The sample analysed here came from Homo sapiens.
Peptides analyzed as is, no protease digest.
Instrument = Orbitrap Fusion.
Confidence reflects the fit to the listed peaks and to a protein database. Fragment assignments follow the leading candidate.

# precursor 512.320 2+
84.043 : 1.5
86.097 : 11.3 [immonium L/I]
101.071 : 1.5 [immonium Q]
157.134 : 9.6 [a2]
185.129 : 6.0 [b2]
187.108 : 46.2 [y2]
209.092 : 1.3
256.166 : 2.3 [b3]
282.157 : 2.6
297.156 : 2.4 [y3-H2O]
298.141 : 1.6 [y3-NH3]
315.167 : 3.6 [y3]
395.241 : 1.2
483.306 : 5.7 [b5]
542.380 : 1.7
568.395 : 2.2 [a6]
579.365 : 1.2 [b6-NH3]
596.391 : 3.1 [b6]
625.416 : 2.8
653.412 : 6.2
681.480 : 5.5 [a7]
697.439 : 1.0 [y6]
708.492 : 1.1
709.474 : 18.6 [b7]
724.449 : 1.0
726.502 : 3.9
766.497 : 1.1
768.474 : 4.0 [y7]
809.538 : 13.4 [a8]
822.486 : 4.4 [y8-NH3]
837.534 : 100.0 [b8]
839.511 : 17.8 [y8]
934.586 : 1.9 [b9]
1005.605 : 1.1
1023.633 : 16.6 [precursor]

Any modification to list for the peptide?
Modifications to report: none.

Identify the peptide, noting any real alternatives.
ALAARLLQPA, 99%

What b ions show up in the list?
b2, b3, b5, b6, b7, b8 and b9.